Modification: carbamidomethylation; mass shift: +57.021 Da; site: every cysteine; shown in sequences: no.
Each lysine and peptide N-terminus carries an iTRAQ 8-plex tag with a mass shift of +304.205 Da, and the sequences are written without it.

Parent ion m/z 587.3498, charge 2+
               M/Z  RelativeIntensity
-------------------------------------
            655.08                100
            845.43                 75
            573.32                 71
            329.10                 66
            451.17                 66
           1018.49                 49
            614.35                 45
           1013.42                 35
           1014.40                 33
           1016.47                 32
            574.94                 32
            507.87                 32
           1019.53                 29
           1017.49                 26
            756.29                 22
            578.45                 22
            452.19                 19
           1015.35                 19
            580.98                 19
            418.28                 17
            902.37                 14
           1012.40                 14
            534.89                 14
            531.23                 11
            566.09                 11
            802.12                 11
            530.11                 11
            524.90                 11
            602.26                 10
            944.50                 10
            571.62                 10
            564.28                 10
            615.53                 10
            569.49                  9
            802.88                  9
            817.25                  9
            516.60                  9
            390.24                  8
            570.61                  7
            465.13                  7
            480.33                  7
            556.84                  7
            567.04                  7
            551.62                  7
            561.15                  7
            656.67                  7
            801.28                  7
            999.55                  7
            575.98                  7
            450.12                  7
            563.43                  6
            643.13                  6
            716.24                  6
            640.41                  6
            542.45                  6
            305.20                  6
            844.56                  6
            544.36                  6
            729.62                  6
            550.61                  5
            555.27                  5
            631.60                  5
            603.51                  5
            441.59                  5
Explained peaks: b5 at 845.43, y3 at 329.10, y7 at 756.29, prec-H2O^2 at 578.45, b1 at 418.28, b6 at 902.37, b2 at 531.23, b3 at 602.26, a1 at 390.24, b7 at 999.55, b4 at 716.24
Proposed sequence: LLANEGPR (prob. 99%)
Formula: C44[13C]7H88N15[15N]O15
Theoretical neutral mass: 1172.6820 Da
Cleavages seen: 7 of 7
From protein: Mitochondrial glycine transporter YMC1 (YMC1, P32331)
Residues: 69-76
Organism: Saccharomyces cerevisiae
Residues the ladder does not order: none

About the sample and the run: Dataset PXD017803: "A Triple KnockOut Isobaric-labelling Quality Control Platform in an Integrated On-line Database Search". Species sampled: Saccharomyces cerevisiae. Proteins were digested with trypsin. Which fragmentation method? CID. Fragment masses are of low resolution, good to about 0.5 m/z.